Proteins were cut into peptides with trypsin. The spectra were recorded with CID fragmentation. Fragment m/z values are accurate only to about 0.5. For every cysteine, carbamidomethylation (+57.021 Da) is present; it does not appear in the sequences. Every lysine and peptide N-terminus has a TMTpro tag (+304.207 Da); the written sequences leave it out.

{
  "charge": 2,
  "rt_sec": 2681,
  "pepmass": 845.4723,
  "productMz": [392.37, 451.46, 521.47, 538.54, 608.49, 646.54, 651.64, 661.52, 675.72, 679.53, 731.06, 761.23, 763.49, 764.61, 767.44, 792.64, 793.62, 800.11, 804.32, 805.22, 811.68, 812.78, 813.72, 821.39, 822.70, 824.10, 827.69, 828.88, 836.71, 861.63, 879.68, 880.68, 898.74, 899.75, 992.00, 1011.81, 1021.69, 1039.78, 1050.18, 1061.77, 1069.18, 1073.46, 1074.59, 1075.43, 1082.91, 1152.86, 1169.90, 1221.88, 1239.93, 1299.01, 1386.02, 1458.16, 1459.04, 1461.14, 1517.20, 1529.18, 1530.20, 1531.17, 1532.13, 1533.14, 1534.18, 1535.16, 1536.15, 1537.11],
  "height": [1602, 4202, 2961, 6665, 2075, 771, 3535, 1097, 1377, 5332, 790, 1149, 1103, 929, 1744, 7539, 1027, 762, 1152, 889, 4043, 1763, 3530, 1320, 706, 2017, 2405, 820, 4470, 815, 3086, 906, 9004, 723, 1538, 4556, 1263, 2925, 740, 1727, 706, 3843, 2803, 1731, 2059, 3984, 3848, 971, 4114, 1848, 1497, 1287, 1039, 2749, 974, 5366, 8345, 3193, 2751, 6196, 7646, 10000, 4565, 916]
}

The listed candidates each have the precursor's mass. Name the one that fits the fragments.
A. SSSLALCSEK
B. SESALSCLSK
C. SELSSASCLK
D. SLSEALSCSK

B: SESALSCLSK. b and y ions matched in the spectrum: 7 for A, 18 for B, 8 for C and 8 for D.

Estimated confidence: 99%
Labelled peaks:
ion	m/z
b1	392.37
y1	451.46
b2	521.47
y2	538.54
b3	608.49
y3	651.64
b4-H2O	661.52
b4	679.53
b5	792.64
y4	811.68
y4 iso1	812.78
p-H2O++	836.71
b6-H2O	861.63
b6	879.68
y5	898.74
y5 iso1	899.75
y6	1011.81
b7-H2O	1021.69
b7	1039.78
y7	1082.91
b8	1152.86
y8	1169.90
b9-H2O	1221.88
b9	1239.93
y9	1299.01